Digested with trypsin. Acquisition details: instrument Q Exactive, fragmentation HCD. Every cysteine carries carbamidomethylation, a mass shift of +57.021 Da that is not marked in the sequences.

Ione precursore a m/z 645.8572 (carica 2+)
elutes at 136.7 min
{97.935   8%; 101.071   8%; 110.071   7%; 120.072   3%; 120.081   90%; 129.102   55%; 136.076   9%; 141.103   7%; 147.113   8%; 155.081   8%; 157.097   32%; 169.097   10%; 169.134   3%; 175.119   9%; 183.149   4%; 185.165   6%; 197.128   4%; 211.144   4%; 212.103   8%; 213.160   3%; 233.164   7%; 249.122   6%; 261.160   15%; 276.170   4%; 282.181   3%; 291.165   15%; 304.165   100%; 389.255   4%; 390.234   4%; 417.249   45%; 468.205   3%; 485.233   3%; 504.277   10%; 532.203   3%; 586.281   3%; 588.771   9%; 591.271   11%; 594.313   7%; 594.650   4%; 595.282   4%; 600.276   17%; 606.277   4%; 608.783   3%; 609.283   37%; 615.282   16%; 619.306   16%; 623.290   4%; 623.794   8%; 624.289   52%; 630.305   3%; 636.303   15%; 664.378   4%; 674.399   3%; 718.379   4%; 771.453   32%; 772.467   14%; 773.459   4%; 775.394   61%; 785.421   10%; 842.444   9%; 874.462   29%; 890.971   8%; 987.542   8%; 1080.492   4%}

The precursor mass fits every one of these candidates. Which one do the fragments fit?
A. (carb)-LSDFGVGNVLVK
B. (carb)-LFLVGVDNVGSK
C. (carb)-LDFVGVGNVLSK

B, i.e. (carb)-LFLVGVDNVGSK.

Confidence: probable, 90%
Annotation:
120.08,F immonium
129.10,a1
147.11,y1
157.10,b1
185.17,internal LV-28
213.16,internal LV
233.16,internal FL-28
261.16,internal FL
276.17,a2
291.17,y3
304.17,b2
389.26,a3
390.23,y4
417.25,b3
504.28,y5
619.31,y6
718.38,y7
775.39,y8
874.46,y9
987.54,y10